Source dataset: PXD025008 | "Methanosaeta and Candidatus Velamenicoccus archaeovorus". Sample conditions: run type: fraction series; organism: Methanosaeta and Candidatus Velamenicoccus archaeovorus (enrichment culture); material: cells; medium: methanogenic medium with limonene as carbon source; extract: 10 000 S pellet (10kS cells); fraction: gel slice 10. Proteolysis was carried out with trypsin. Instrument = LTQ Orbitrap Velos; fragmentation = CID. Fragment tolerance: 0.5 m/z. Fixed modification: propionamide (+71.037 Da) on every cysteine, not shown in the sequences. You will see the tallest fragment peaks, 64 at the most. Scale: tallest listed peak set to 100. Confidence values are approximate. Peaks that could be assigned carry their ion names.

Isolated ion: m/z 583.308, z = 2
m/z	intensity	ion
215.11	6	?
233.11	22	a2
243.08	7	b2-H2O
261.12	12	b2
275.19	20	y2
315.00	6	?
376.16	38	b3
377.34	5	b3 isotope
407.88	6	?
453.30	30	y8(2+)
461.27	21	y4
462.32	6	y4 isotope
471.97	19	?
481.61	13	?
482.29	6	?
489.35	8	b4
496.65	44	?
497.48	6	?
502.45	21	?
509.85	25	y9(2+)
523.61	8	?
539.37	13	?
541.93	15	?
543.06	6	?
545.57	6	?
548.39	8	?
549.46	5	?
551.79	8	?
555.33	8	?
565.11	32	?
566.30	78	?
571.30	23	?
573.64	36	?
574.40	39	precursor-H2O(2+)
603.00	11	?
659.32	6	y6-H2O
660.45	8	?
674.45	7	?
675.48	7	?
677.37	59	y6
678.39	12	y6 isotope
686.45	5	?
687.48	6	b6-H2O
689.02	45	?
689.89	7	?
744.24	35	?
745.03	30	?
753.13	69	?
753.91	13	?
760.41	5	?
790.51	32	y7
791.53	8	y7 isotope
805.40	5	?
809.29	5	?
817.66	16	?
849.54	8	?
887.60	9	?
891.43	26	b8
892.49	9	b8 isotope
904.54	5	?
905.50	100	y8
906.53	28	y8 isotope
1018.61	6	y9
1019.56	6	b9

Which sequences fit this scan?
FLDISEADKK
Certainty: 99%

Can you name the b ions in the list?
b2, b3, b4, b8 and b9.

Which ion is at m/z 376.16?
The peak at m/z 376.16 is assigned to b3, which represents the first 3 residues (FLD), charge 1+.